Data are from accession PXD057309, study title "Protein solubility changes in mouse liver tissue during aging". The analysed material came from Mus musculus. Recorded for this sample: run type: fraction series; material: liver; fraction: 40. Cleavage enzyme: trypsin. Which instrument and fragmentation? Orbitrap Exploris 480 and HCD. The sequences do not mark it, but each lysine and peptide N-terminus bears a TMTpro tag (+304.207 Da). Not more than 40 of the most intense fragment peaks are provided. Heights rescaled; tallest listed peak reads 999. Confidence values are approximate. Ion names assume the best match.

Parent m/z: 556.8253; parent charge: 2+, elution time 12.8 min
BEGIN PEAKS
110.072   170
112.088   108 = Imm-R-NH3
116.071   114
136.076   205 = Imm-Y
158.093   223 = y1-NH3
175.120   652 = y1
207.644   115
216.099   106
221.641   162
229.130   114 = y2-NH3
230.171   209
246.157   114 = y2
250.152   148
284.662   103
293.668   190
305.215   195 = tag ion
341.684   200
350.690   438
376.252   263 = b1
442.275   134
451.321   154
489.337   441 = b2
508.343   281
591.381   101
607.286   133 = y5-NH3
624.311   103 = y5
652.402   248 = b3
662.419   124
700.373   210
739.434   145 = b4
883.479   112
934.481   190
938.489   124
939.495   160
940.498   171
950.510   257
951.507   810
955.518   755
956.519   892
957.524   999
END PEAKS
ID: ALYSQAR
Confidence: firm
Chemical formula: C43[13C]7H82N12[15N]2O14 | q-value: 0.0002 | Organism: Mus musculus